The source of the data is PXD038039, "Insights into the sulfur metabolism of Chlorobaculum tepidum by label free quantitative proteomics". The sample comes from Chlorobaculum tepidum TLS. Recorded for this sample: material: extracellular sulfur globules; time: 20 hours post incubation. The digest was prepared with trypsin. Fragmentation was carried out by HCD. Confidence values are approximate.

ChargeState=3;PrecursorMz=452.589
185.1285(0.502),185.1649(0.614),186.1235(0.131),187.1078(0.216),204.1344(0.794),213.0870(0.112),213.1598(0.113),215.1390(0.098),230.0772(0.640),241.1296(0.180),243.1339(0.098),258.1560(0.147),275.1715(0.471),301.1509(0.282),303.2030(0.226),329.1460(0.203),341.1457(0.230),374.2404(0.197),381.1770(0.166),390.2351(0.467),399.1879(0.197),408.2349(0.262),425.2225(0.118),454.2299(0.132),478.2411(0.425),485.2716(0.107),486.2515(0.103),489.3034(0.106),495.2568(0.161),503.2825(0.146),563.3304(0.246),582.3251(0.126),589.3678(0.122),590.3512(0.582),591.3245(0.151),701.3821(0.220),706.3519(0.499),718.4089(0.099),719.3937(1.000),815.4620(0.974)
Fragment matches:
| m/z | ion |
|---|---|
| 589.3678 | y5+ |
| 718.4089 | y6+ |
| 815.4620 | y7+ |
| 408.2349 | y7++ |
| 213.1598 | b2+ |
| 701.3821 | y6-NH3+ |
| 185.1649 | a2+ |
| 230.0772 | internal-GGD |
| 329.1460 | internal-VGGD |
| 341.1457 | internal-PEN |
| 454.2299 | internal-PENL |
| 485.2716 | internal-ENLK |
| 582.3251 | internal-PENLK |
Match: IVGGDVPENLKSK - probable, 90%
Mods: none
Chemical formula: C59H102N16O20
Monoisotopic mass: 1354.7456 Da
Bonds covered: 4 of 12
From protein: Probable chaperone protein ClpB 2 (clpB2, Q8KA87)
Residues: 226-238
Protein's organism: Chlorobaculum tepidum
Observed mass: 1354.745 Da
Order not fixed by the main ion series: I1-V2, G3-V6, N9-K13
Likely co-fragmented peptide: TRYGLDM[Oxidation]EVAGK, 3+, precursor 452.56. Ions: y2+ 204.1344, b2+ 258.1560, y3+ 275.1715, y4+ 374.2404, b4+ 478.2411, y5+ 503.2825, b5+ 591.3245, b6+ 706.3519